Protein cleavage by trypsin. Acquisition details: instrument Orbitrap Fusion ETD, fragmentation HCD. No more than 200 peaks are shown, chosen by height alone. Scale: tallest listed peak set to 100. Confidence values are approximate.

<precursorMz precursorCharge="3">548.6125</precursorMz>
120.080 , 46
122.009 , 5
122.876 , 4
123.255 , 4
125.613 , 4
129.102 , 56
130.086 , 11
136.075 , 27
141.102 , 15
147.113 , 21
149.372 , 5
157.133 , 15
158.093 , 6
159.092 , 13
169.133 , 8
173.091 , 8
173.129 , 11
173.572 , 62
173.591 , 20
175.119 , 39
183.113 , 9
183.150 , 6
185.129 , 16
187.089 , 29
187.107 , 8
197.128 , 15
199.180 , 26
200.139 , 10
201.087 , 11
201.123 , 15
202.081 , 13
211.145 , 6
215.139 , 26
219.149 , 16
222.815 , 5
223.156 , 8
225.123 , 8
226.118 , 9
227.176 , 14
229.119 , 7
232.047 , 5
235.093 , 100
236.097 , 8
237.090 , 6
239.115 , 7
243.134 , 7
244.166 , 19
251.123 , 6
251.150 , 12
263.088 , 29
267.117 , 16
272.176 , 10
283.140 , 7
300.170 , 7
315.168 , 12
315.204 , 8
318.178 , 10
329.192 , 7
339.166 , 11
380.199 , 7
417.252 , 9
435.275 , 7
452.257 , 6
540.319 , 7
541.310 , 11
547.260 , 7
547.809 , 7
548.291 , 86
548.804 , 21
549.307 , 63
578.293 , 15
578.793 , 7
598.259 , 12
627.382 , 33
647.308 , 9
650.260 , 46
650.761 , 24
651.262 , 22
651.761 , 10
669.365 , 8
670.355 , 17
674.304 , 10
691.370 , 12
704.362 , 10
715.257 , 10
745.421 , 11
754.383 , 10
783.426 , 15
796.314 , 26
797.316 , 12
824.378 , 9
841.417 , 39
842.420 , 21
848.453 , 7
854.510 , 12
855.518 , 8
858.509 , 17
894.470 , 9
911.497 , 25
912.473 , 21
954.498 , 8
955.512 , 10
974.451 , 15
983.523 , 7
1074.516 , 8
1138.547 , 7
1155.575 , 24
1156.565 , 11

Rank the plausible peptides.
1. C[Methylthio]ILLSNLSNTSHAPK - firm, 99%

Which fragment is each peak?
147.113 = y1+; 244.166 = y2+; 315.204 = y3+; 452.257 = y4+; 754.383 = y7+; 841.417 = y8+; 954.498 = y9+; 1155.575 = y11+; 578.293 = y11++; 691.370 = y13++; 263.088 = b2+; 129.102 = y1-H2O+; 130.086 = y1-NH3+; 824.378 = y8-NH3+; 1138.547 = y11-NH3+; 122.009 = a1+; 235.093 = a2+; 315.168 = internal LSN; 236.097 = a2+ M+1; 578.793 = y11++ M+1; 842.420 = y8+ M+1

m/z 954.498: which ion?
Ion: y9+. m/z: 954.498. Corresponds to the last 9 residues (LSNTSHAPK), charge 1+.

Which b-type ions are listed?
b2.